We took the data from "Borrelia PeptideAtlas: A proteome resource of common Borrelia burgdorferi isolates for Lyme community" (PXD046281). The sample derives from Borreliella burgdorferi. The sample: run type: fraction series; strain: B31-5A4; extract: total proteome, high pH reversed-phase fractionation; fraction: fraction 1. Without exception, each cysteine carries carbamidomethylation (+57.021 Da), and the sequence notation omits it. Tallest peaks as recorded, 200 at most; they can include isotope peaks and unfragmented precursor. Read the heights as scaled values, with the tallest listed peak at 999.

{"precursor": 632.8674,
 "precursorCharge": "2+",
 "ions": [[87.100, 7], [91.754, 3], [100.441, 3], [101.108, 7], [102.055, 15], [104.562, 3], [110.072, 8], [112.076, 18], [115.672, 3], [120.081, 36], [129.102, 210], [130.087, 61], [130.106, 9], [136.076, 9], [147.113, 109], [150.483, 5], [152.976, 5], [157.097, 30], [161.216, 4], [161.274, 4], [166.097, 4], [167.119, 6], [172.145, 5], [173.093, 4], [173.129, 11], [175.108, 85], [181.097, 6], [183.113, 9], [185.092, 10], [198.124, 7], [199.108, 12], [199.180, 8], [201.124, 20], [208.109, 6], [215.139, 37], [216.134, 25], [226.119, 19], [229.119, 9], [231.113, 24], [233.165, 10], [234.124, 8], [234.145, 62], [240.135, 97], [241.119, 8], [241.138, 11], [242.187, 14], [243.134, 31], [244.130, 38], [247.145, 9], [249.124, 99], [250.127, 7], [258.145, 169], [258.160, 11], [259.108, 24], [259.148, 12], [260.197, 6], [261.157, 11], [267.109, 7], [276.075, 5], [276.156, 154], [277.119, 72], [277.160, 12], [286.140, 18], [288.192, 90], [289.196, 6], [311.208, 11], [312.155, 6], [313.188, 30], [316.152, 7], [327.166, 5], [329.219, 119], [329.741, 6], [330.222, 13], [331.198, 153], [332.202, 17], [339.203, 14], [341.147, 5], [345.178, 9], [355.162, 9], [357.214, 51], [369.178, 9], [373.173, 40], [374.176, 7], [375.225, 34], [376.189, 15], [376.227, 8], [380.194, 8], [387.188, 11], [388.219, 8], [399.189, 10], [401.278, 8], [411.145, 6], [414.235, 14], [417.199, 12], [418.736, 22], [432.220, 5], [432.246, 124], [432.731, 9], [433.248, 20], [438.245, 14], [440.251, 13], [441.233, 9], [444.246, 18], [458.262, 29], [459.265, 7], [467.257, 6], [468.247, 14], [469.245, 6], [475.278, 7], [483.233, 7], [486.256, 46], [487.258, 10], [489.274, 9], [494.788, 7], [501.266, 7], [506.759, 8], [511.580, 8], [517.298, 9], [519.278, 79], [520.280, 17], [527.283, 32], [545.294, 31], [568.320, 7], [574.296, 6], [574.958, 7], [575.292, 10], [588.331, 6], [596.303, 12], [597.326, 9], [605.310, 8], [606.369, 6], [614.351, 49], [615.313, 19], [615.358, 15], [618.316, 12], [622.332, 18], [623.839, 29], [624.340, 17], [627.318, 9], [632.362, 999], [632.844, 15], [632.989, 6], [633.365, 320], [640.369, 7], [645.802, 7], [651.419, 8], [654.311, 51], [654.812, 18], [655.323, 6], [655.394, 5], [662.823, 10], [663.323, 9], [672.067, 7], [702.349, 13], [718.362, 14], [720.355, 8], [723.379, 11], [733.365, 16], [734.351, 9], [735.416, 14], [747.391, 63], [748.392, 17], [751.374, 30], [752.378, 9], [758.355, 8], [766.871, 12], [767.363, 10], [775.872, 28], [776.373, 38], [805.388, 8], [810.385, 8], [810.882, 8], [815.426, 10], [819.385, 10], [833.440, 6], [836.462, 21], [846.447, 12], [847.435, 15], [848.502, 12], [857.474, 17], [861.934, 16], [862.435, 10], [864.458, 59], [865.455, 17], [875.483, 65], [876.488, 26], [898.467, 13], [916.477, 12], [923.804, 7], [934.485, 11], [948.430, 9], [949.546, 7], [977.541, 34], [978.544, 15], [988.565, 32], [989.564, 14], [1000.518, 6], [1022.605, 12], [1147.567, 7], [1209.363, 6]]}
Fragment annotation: none
Possible sequences: no reliable match